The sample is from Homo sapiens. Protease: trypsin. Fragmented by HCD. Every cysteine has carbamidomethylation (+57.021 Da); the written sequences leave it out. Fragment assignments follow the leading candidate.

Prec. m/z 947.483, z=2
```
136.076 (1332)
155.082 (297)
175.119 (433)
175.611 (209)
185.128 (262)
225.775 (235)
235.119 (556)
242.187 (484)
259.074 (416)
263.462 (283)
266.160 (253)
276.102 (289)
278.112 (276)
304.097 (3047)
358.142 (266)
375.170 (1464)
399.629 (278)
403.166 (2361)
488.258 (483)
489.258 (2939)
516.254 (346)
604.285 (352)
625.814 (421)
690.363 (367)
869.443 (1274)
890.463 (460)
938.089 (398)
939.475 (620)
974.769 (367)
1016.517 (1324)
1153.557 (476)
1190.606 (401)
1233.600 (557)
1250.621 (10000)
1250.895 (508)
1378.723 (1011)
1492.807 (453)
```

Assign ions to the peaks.
175.12 is y1, 489.26 is y3, 604.29 is y4, 869.44 is y6, 1016.52 is y7, 1250.62 is y9, 625.81 is y9^2, 1378.72 is y10, 304.10 is b3, 403.17 is b4, 516.25 is b5, 1233.60 is y9-17, 276.10 is a3, 375.17 is a4, 488.26 is a5, 235.12 is internal-PH, 242.19 is internal-LK, 266.16 is internal-HK

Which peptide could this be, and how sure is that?
N[+0.9840]GMVLKPHFHKDWQR
Probability correct: 99%

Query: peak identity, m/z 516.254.
That peak, m/z 516.254, is b5: the first 5 residues (NGMVL), charge 1+.